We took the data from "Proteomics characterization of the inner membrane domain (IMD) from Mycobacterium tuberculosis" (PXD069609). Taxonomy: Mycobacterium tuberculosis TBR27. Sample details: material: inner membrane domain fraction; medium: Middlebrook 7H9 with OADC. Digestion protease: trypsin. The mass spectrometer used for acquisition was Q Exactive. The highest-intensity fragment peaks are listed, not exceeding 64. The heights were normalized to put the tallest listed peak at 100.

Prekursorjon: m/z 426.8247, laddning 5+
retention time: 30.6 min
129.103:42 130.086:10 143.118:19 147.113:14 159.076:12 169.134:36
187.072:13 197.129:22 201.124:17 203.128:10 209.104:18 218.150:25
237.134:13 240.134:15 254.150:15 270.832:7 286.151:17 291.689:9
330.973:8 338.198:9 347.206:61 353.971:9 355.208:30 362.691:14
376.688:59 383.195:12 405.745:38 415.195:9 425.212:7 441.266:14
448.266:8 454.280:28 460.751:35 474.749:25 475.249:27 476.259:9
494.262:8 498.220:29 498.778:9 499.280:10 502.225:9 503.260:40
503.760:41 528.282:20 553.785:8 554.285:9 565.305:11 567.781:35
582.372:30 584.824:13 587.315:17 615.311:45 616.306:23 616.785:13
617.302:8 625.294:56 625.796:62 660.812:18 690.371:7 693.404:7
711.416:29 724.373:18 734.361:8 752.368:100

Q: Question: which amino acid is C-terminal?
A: Lysine [K].

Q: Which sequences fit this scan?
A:
  REESLHPVGEDAVEKVHAK (confidence 0.99)

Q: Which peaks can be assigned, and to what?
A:
- 129.103: y1-H2O
- 130.086: y1-NH3
- 147.113: y1
- 159.076: int. GE-CO
- 169.134: int. PV-CO
- 187.072: int. GE
- 197.129: int. PV
- 201.124: y2-NH3
- 209.104: int. HA
- 218.150: y2
- 237.134: int. VH
- 254.150: int. PVG
- 270.832: y7 3+
- 286.151: b2
- 291.689: y5 2+
- 347.206: y6-H2O 2+
- 355.208: y3
- 376.688: b6 2+
- 383.195: int. PVGE
- 405.745: y7 2+
- 415.195: b3
- 425.212: b7 2+
- 441.266: y8 2+
- 454.280: y4
- 474.749: b8 2+
- 475.249: b8 2+ M+1
- 498.220: int. PVGED
- 498.778: y9 2+
- 499.280: y9 2+ M+1
- 502.225: b4
- 503.260: b9 2+
- 503.760: b9 2+ M+1
- 567.781: b10 2+
- 582.372: y5
- 587.315: a5
- 615.311: b5
- 616.306: b5 M+1
- 616.785: b11-NH3 2+
- 617.302: b5 M+2
- 625.294: b11 2+
- 625.796: b11 2+ M+1
- 660.812: b12 2+
- 693.404: y6-H2O
- 711.416: y6
- 724.373: a6
- 734.361: b6-H2O
- 752.368: b6